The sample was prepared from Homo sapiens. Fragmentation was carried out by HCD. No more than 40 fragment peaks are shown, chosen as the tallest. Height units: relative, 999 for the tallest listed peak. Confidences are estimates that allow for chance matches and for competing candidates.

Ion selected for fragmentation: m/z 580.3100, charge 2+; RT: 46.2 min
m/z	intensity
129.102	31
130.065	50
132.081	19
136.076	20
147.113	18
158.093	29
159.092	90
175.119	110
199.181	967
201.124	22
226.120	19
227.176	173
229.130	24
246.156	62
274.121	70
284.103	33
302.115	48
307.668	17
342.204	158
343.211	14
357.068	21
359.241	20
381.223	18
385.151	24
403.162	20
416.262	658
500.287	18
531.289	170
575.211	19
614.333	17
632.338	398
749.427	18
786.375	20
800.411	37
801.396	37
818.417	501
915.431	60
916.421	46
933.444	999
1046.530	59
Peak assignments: 158.093 [y1-NH3], 159.092 [Imm-W], 175.119 [y1], 199.181 [a2], 227.176 [b2], 229.130 [y2-NH3], 246.156 [y2], 274.121 [internal DW-CO], 302.115 [internal DW], 307.668 [y6-H2O++], 342.204 [b3], 359.241 [y3], 385.151 [internal DWT-H2O], 403.162 [internal DWT], 416.262 [y4], 531.289 [y5], 614.333 [y6-H2O], 632.338 [y6], 800.411 [y7-H2O], 801.396 [y7-NH3], 818.417 [y7], 915.431 [y8-H2O], 916.421 [y8-NH3], 933.444 [y8], 1046.530 [y9]
Possible identities: {"LIDWTDGIAR": "99%"}
Modifications: none; Elemental formula: C52H82N14O16; Calculated mass: 1158.6033 Da; Precursor error: +1.8 ppm; Bond coverage: 9 of 9; Taxon: Homo sapiens